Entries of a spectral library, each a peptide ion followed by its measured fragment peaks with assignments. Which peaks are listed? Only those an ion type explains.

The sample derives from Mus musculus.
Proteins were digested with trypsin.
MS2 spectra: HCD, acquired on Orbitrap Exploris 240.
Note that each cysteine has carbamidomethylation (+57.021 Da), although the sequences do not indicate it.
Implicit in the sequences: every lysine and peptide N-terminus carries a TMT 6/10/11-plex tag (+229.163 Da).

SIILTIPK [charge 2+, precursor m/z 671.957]
230.1699	43	tag ion
289.2073	5	a1
317.2022	24	b1
376.2758	10	y1
402.2916	11	a2
430.2862	30	b2
473.3283	100	y2
515.3755	6	a3
543.3683	27	b3
586.4130	12	y3
656.4542	25	b4
662.9517	6	precursor-H2O++
687.4595	11	y4
729.5068	3	a5
739.4909	17	b5-H2O
757.5018	30	b5
800.5436	12	y5
842.5920	3	a6
852.5751	14	b6-H2O
870.5863	12	b6
913.6284	9	y6
1026.7114	3	y7
Match confidence: 99%